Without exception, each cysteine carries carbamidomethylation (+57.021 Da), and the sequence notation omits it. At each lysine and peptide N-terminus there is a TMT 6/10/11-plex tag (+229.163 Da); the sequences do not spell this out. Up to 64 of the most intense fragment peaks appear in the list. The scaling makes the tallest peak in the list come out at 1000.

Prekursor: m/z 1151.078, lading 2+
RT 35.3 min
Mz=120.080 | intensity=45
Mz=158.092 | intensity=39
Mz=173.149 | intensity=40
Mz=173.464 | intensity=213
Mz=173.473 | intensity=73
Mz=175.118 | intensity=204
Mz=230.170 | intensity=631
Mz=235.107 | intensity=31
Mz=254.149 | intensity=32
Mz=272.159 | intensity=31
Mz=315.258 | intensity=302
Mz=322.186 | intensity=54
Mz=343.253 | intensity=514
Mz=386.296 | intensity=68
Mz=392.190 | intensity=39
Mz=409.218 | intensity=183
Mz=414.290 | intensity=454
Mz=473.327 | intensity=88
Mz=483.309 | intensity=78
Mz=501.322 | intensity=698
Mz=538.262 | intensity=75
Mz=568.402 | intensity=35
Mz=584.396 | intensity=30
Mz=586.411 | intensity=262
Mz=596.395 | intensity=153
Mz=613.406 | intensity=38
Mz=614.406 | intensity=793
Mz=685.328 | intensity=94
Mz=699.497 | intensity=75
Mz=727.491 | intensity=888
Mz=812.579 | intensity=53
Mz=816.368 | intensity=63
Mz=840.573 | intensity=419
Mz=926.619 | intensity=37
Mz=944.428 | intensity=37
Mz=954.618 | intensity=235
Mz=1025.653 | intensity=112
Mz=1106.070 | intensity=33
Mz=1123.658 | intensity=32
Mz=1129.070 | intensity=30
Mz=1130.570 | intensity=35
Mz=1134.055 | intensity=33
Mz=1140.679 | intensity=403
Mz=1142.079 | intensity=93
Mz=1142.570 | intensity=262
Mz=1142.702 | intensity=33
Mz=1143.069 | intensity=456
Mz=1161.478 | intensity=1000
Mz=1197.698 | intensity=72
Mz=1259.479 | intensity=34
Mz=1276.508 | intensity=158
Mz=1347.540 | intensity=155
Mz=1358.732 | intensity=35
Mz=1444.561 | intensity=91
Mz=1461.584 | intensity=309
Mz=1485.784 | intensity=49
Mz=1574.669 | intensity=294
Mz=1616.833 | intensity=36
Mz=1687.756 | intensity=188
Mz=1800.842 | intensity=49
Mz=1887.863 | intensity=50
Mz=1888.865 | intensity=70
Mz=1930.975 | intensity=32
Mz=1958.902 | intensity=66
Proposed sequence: LASLLLNADGCQMFESFR [confident]
Mods: only the fixed ones
Chemical formula: C98[13C]4H162N25[15N]O30S2
Intensity explained: 94%
Bonds covered: 17 of 17
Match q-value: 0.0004
From protein: amidase (CTHT_0059210, G0SD75)
Measured neutral mass: 2300.141 Da
Annotation: y9 at 1161.48 | b5 at 727.49 | b4 at 614.41 | b3 at 501.32 | cleaved tag at 230.17 | b1 at 343.25 | precursor-NH3(2+) M+1 at 1143.07 | b2 at 414.29 | b6 at 840.57 | b9 at 1140.68 | y12 at 1461.58 | a1 at 315.26 | y13 at 1574.67 | a4 at 586.41 | precursor-NH3(2+) at 1142.57 | b7 at 954.62 | y1 at 175.12 | y14 at 1687.76 | y3 at 409.22 | y10 at 1276.51 | y11 at 1347.54 | b4-H2O at 596.40 | b8 at 1025.65 | y5 at 685.33 | precursor-H2O(2+) at 1142.08 | y12-NH3 at 1444.56 | a3 at 473.33 | b3-H2O at 483.31 | a5 at 699.50 | y4 at 538.26 | b10 at 1197.70 | y16 M+1 at 1888.87 | a2 at 386.30 | y17 at 1958.90 | y6 at 816.37 | y2 at 322.19 | a6 at 812.58 | y16 at 1887.86 | b12 at 1485.78 | y15 at 1800.84 | F immonium at 120.08 | y3-NH3 at 392.19 | y1-NH3 at 158.09 | a7 at 926.62 | y7 at 944.43 | b13 at 1616.83 | y10-NH3 at 1259.48 | internal ASL-H2O at 254.15 | b9-NH3 at 1123.66 | internal ASL at 272.16 | internal SF at 235.11

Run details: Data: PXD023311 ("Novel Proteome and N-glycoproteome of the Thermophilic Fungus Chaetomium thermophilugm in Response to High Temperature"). The sample originates from Thermochaetoides thermophila. The proteins were cleaved with trypsin. Acquisition: HCD on Q Exactive Plus.